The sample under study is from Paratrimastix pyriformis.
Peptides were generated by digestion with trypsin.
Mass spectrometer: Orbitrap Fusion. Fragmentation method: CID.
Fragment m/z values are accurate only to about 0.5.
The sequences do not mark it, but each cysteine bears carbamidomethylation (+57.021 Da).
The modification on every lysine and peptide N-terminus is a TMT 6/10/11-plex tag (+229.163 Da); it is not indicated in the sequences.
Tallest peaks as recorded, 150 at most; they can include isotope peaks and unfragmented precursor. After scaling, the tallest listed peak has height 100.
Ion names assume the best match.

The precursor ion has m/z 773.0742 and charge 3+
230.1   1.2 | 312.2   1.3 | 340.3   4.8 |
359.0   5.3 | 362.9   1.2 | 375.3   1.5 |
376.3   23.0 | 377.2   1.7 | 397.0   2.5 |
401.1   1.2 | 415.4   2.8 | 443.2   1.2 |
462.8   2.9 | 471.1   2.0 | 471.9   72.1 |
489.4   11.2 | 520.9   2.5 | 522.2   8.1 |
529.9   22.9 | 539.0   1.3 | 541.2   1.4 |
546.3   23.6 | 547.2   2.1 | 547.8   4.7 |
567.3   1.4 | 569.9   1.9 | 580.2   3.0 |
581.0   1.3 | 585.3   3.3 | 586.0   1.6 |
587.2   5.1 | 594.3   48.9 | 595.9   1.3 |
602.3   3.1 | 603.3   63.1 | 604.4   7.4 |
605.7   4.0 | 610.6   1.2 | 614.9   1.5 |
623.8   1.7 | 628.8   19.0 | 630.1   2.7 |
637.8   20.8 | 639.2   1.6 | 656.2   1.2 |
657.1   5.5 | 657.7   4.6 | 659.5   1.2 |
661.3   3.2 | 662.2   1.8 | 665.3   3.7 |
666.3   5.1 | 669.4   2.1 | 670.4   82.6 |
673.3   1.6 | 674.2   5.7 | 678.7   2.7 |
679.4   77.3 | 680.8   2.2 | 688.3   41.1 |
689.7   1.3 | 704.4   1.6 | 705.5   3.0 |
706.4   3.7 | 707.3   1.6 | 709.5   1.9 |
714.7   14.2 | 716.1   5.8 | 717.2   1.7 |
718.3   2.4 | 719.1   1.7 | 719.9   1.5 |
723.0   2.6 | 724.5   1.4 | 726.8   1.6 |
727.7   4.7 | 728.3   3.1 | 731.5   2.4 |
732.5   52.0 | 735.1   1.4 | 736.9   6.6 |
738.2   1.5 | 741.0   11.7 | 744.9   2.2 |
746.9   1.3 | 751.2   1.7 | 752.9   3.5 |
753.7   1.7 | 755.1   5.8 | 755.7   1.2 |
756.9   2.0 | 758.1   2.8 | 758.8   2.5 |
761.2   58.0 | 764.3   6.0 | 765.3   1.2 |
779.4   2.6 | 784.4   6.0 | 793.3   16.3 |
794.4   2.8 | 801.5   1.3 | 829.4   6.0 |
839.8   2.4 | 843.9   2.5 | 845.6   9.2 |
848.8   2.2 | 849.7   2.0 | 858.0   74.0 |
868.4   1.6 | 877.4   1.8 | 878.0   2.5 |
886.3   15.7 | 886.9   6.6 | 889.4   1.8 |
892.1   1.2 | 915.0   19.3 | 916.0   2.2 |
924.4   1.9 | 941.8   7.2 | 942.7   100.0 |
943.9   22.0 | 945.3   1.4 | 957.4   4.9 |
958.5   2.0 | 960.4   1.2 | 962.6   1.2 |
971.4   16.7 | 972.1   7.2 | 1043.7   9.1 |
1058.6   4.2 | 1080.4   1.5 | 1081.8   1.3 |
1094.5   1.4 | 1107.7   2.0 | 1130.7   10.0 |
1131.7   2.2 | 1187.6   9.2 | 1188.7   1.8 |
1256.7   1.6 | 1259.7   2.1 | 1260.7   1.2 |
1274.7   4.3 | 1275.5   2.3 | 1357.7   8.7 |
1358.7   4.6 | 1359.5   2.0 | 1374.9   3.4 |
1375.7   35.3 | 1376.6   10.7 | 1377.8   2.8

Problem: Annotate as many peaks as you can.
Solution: y7+ at 942.7; b13++ at 858.0; y7++ at 471.9; y4+ at 603.3; y5+ at 732.5; b8++ at 594.3; b10++ or y11++ at 688.3; b10+ at 1375.7; y3+ at 546.3; y1+ at 376.3; b7++ at 529.9; y7+ M+1 at 943.9; b9++ at 637.8; b15++ at 915.0; b9-H2O++ at 628.8; b16++ at 971.4; b12++ or y13-NH3++ at 793.3; b14++ at 886.3; y2+ at 489.4; b10+ M+1 at 1376.6; y9+ at 1130.7; y6+ at 845.6; b8+ at 1187.6; y8+ at 1043.7; b10-H2O+ or y11-NH3+ at 1357.7; y8++ at 522.2; y4+ M+1 at 604.4; b5+ at 829.4; b3+ at 587.2; b9+ at 1274.7; b7+ at 1058.6; y11+ at 1374.9; y9+ M+1 at 1131.7; y3+ M+1 at 547.2; y10+ at 1259.7; b8+ M+1 at 1188.7; y1+ M+1 at 377.2; y10+ M+1 at 1260.7

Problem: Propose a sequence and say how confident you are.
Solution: YGHEINDESTPIEGGLK
Probability: 0.99

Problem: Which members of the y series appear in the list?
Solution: y1, y2, y3, y4, y5, y6, y7, y8, y9, y10 and y11.